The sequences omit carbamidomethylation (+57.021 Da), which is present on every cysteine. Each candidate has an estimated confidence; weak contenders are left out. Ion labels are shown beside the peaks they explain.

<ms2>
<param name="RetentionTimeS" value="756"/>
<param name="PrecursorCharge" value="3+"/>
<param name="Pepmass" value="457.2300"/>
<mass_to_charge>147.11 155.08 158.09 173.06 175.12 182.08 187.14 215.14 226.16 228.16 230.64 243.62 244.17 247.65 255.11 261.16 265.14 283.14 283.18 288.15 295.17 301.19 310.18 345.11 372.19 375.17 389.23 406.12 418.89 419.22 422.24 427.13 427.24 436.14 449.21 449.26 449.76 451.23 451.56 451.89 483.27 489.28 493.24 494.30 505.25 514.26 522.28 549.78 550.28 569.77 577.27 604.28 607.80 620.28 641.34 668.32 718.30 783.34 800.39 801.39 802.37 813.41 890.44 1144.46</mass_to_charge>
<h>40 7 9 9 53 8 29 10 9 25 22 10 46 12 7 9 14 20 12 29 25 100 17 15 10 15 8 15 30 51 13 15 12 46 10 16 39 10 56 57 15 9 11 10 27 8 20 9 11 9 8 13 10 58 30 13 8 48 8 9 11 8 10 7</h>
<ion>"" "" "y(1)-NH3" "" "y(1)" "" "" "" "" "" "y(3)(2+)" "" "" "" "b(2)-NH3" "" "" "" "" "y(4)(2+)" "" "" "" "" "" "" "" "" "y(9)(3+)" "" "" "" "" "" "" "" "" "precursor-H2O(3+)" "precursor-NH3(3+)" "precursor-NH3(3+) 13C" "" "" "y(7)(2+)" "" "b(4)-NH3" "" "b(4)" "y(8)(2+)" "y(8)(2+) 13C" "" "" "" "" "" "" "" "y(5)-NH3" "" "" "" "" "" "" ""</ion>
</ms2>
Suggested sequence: DRLHLCN[+0.9840]RER
Match confidence: very strong
Mods: deamidation on N7; Chemical formula: C54H92N22O18S; Cleavages seen: 7 of 9; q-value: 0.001; Protein: Kazal-like domain-containing protein (LOC102149479, A0A9L0S0X5); Taxon: Equus caballus; Residues the ladder does not order: L5-C6, R8-E9

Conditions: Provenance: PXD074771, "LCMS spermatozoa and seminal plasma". Sampled organism(s): Equus caballus. Recorded for this sample: material: seminal plasma. The sample was digested using trypsin. The instrument was Q Exactive HF, and the fragmentation method was HCD.